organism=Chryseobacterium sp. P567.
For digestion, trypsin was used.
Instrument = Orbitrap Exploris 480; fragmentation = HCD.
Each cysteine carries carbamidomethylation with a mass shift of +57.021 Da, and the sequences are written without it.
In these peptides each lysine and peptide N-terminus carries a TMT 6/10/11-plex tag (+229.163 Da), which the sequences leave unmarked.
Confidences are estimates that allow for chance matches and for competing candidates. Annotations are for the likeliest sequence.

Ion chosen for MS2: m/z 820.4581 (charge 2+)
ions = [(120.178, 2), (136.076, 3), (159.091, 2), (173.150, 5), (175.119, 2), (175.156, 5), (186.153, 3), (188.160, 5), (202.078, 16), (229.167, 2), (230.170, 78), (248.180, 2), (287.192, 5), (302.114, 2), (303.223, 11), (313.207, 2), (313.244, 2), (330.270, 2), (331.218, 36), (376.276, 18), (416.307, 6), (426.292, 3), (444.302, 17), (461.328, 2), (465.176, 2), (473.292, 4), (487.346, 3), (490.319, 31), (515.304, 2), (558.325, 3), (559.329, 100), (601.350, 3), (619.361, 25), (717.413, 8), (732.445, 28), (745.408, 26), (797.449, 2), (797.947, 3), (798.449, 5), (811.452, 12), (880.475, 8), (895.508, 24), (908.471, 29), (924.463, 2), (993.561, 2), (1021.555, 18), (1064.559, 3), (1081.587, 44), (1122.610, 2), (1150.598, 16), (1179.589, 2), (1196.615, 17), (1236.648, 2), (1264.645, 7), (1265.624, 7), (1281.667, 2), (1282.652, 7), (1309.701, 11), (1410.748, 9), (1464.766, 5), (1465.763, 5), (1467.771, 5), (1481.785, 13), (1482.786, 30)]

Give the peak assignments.
559.329 (b3), 230.170 (tag ion), 1081.587 (y6), 331.218 (b1), 490.319 (y2), 908.471 (b5), 732.445 (y4), 745.408 (b4), 619.361 (y3), 895.508 (y5), 376.276 (y1), 1021.555 (b6), 1196.615 (y7), 444.302 (b2), 1150.598 (b7), 811.452 (precursor-H2O^2), 303.223 (a1), 1309.701 (y8), 717.413 (a4), 880.475 (a5), 1264.645 (b8), 416.307 (a2), 473.292 (y2-NH3), 426.292 (b2-H2O), 1064.559 (y6-NH3), 601.350 (y3-H2O), 136.076 (imm Y), 993.561 (a6), 302.114 (int DW), 1179.589 (y7-NH3), 1122.610 (a7), 159.091 (imm W), 465.176 (int DWY), 1236.648 (a8)

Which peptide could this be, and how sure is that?
TIDWYLENK
Reliability: 0.99

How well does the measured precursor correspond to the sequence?
Calculation gives m/z 820.4584, hence an error of -0.4 ppm.

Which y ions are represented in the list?
y1, y2, y3, y4, y5, y6, y7 and y8.